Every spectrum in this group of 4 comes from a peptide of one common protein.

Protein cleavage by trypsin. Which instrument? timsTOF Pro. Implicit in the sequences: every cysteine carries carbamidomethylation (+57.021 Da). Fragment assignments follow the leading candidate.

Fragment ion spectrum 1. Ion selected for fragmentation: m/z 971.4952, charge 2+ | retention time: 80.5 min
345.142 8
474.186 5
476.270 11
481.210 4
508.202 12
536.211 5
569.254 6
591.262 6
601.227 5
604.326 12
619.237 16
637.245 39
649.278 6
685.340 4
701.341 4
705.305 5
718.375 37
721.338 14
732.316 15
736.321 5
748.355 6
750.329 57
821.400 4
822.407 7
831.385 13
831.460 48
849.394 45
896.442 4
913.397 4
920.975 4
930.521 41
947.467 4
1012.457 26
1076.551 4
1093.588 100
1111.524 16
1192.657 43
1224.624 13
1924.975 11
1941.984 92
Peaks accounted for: 345.142: b(4) | 476.270: y(4) | 508.202: b(5) | 604.326: y(5) | 619.237: b(6)-H2O | 637.245: b(6) | 701.341: y(6)-NH3 | 718.375: y(6) | 732.316: b(7)-H2O | 750.329: b(7) | 821.400: a(8) | 831.385: b(8)-H2O | 831.460: y(7) | 849.394: b(8) | 920.975: y(16)²⁺ | 930.521: y(8) | 1012.457: b(9) | 1076.551: y(9)-NH3 | 1093.588: y(9) | 1111.524: b(10) | 1192.657: y(10) | 1224.624: b(11) | 1941.984: parent
Putative IDs:
#1 TGGEYELVYVLNQDTIK (confident, 99%)

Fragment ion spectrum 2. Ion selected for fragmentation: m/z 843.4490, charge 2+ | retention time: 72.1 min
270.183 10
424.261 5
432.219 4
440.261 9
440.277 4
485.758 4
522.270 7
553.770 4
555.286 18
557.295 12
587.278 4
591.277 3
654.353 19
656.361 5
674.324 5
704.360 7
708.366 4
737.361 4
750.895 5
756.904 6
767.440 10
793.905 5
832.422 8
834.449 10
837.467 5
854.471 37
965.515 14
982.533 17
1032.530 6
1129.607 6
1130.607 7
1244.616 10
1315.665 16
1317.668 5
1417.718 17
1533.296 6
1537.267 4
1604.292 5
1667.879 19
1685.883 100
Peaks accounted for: 270.183: b(3) | 424.261: b(5)-H2O | 440.261: y(4) | 555.286: y(5) | 557.295: b(6) | 654.353: y(6) | 704.360: b(7) | 767.440: y(7) | 793.905: y(15)²⁺ | 832.422: b(8) | 834.449: parent-H2O²⁺ | 854.471: y(8) | 965.515: y(9)-NH3 | 982.533: y(9) | 1032.530: b(10) | 1129.607: y(10) | 1130.607: y(10) iso1 | 1244.616: y(11) | 1315.665: y(12) | 1685.883: parent
Putative IDs:
#1 VGITADFQSLVDGHVK (confident, 99%)

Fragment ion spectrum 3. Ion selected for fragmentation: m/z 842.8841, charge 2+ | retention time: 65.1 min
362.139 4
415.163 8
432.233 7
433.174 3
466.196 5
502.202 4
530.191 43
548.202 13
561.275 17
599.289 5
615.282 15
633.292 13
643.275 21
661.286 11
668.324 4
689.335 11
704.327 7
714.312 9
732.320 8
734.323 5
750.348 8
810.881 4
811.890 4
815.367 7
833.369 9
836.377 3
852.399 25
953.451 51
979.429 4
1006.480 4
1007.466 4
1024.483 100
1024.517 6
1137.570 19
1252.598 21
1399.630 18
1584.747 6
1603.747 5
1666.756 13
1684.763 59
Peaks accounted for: 362.139: int(VM[+15.9949]D) | 415.163: b(4)-H2O | 432.233: y(3) | 433.174: b(4) | 530.191: b(5)-H2O | 548.202: b(5) | 561.275: y(4) | 633.292: a(6) | 643.275: b(6)-H2O | 661.286: b(6) | 668.324: b(7)-CH4SO | 689.335: y(5) | 704.327: a(7) | 714.312: b(7)-H2O | 732.320: b(7) | 810.881: parent-CH4SO²⁺ | 815.367: b(8)-H2O | 833.369: b(8) | 852.399: y(6) | 953.451: y(7) | 1006.480: y(8)-H2O | 1024.483: y(8) | 1137.570: y(9) | 1252.598: y(10) | 1399.630: y(11) | 1684.763: parent
Putative IDs:
#1 EGVM[+15.9949]DIATYQEWAR (confident, 99%)

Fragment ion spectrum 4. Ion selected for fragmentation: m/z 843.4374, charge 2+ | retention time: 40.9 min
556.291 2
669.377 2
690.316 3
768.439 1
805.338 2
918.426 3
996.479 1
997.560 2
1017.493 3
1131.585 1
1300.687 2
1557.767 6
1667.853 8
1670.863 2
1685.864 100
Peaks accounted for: 556.291: b(5) | 669.377: b(6) | 690.316: y(6) | 768.439: b(7) | 805.338: y(7) | 918.426: y(8) | 1017.493: y(9) | 1300.687: y(12) | 1557.767: y(14) | 1685.864: parent
Putative IDs:
#1 KPCGLLVLDSNEQGR (confident, 99%)

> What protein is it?
Complement component C9 (c9, A0A8C9X220, Sander lucioperca).

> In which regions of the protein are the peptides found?
KPCGLLVLDSNEQGR (134-148), TGGEYELVYVLNQDTIK (379-395), VGITADFQSLVDGHVK (410-425), EGVMDIATYQEWAR (471-484).

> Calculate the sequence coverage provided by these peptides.
10% of the protein: 62 of 626 residues.